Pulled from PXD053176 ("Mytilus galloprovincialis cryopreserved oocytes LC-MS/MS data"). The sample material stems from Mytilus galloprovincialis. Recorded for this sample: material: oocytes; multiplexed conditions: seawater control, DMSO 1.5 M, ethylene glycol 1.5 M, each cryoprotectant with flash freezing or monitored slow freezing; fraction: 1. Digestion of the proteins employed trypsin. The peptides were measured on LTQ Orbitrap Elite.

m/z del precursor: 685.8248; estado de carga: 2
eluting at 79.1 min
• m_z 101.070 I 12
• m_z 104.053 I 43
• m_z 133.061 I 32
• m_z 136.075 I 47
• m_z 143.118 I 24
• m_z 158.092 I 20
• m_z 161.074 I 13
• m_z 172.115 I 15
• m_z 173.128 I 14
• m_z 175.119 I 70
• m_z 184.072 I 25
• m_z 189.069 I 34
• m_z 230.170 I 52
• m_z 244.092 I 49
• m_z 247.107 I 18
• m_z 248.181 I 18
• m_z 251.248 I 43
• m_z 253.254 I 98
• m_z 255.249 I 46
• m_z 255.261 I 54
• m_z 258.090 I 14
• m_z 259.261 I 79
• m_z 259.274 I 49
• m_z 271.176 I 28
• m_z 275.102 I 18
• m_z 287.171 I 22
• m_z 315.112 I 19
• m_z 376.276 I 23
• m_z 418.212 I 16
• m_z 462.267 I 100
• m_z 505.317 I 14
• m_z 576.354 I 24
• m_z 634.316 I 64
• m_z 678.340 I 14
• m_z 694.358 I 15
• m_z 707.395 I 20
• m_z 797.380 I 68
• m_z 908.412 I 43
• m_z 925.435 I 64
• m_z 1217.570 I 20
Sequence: MGSGIQYGDSSLR, 0.99
Modified residues: none; Intensity explained: 44%; Bond coverage: 6 of 12; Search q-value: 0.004; Protein: small monomeric GTPase (MGAL_10B052685, A0A8B6BU58); Residues: 183-195; Neutral mass: 1369.635 Da; Order not fixed by the main ion series: M1-G2, S3-I5, G8-D9, S10-L12
Ions assigned: immonium Q at 101.07, immonium M at 104.05, immonium Y at 136.08, y1-NH3 at 158.09, a2 at 161.07, y1 at 175.12, b2 at 189.07, b3-H2O at 258.09, y2-NH3 at 271.18, b4-H2O at 315.11, y4 at 462.27, y6 at 634.32, y7 at 797.38, y8-NH3 at 908.41, y8 at 925.44